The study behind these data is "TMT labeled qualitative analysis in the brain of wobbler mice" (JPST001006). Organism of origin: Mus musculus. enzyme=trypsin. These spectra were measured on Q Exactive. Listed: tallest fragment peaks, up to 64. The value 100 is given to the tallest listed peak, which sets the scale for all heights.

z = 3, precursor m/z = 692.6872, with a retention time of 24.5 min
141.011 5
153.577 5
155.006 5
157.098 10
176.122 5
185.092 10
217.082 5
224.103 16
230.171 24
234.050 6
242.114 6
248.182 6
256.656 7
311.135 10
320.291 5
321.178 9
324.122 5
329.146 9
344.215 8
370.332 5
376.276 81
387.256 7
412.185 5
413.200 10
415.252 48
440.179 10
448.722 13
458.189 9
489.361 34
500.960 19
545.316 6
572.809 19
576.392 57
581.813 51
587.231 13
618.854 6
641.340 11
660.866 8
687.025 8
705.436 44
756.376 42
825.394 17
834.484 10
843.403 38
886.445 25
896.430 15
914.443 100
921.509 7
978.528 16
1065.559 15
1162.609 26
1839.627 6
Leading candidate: (tmt)-NAPEDSAPSGSEESLK(tmt) [secure]
PTMs: a TMT 6/10/11-plex tag on the N-terminus and a TMT 6/10/11-plex tag on K16
Chemical formula: C81[13C]8H144N20[15N]2O34
Cleavages seen: 14 of 15
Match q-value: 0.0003
Protein match: Receptor-type tyrosine-protein phosphatase zeta (Ptprz1, B9EKR1)
Taxon: Mus musculus
Stretches of unproven order: P3-E4
Annotated peaks:
y1	376.276
y2	489.361
y3	576.392
y4	705.436
y5	834.484
y6	921.509
y7	978.528
y8	1065.559
y9	1162.609
y9(2+)	581.813
b1	344.215
b2	415.252
b4	641.340
b5	756.376
b6	843.403
b7	914.443
y9-H2O(2+)	572.809
b6-H2O	825.394
b7-H2O	896.430
a2	387.256
a7	886.445
prec-NH3(3+)	687.025
int(PS-CO)	157.098
int(PS)	185.092
int(SE)	217.082
int(PSG-H2O)	224.103
int(PSG)	242.114
int(PSGS)	329.146
int(PSGSE)	458.189
int(PSGSEE)	587.231
intact tag	230.171